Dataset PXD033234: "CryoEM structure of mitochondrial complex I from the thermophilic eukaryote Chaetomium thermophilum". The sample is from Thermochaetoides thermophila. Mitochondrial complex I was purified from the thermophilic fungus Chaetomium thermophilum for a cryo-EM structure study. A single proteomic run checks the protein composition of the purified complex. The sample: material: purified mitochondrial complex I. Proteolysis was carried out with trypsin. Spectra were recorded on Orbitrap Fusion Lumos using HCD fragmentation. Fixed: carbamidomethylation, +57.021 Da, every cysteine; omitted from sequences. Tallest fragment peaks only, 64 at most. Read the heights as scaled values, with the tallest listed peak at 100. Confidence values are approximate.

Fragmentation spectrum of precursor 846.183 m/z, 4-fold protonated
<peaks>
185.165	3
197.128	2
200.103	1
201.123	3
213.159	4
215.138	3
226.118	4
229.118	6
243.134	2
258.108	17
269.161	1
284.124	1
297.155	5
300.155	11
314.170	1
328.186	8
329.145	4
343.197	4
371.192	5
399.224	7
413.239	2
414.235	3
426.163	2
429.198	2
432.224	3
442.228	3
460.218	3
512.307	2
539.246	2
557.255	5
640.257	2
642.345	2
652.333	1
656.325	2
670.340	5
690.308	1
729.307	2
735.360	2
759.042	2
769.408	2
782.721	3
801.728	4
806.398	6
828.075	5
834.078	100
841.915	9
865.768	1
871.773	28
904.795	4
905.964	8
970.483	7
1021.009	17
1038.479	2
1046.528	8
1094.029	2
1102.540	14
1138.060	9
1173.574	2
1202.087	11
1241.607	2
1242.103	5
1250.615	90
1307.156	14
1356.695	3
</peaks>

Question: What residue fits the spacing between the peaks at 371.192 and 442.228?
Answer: The residue matching the gap of 71.036 is alanine (A), residue mass 71.037.

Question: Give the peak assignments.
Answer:
y14(2+): 806.398
y15(2+) +A: 841.915
y16(2+) +K: 905.964
y17(2+) +E: 970.483
y18(2+) +T: 1021.009
y19(2+) +Y: 1102.540
y19(3+): 735.360
y20(2+) +A: 1138.060
y20(3+): 759.042
y21(2+) +A: 1173.574
y21(3+): 782.721
y22(2+) +G: 1202.087
y22(3+): 801.728
y23(2+) +P: 1250.615
y23(3+): 834.078
y24(2+) +L: 1307.156
y24(3+): 871.773
y25(2+) +V: 1356.695
y25(3+): 904.795
b3 +GAE: 258.108
b4 +I: 371.192
b5 +A: 442.228
b6 +D: 557.255
b7 +I: 670.340
b8 +V: 769.408
b21(2+): 1046.528
y19-17(2+): 1094.029
y23-18(2+): 1241.607
y23-17(2+): 1242.103
b6-18: 539.246
b7-18: 652.333
a4: 343.197
a5: 414.235
a7: 642.345
int(IV-28): 185.165
int(GAA): 200.103
int(DI-28): 201.123
int(IV): 213.159
int(EI-28): 215.138
int(PGA): 226.118
int(DI): 229.118
int(EI): 243.134
int(PGAA): 297.155
int(IAD): 300.155
int(AEI): 314.170
int(DIV): 328.186
int(ADIV): 399.224
int(IADI): 413.239
int(EIAD): 429.198
int(PGAAY): 460.218

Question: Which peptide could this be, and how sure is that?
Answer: GAEIADIVLPGAAYTEKAGTYVNTEGRVQMTR, 99%

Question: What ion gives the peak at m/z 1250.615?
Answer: The ion at m/z 1250.615 is y23(2+), corresponding to the last 23 residues (PGAAYTEKAGTYVNTEGRVQMTR), charge 2+.

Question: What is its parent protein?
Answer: NADH-ubiquinone oxidoreductase 78 kDa subunit, mitochondrial (CTHT_0005960, G0RYA1, Chaetomium thermophilum), residues 586 to 617.

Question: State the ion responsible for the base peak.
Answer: m/z 834.078 represents y23(3+), namely the last 23 residues (PGAAYTEKAGTYVNTEGRVQMTR), charge 3+.